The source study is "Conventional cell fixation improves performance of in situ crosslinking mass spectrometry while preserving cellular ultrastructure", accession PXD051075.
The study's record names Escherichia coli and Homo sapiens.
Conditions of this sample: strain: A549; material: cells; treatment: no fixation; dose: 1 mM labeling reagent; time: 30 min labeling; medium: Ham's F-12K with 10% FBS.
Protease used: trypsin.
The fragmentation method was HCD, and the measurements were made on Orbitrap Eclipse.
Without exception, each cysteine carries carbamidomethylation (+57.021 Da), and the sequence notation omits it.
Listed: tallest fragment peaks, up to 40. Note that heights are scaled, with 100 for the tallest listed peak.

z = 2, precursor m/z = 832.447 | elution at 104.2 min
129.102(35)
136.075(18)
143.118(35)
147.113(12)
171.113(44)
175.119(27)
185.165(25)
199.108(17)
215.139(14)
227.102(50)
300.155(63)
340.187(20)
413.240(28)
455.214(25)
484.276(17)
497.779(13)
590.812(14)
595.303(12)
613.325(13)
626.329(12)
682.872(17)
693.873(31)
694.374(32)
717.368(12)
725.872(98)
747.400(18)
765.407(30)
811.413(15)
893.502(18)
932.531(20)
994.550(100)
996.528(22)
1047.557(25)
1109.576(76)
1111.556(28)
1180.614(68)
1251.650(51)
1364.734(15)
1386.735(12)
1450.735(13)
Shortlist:
- AVELAAN[Deamidated]TKGICFIR (firm)
Mods: deamidation on N7
Formula: C73H122N20O22S
Explained intensity: 55%
Backbone bonds with an ion: 10 of 14
Protein match: Transketolase (TKT, P29401)
Location: 457-471
Protein's organism: Homo sapiens
Neutral mass: 1662.879 Da
Annotated peaks: 175.12 y1, 595.30 y4, 765.41 y6, 893.50 y7, 994.55 y8, 497.78 y8++, 1109.58 y9, 1180.61 y10, 590.81 y10++, 1251.65 y11, 626.33 y11++, 1364.73 y12, 682.87 y12++, 747.40 y13++, 171.11 b2, 300.16 b3, 413.24 b4, 484.28 b5, 143.12 a2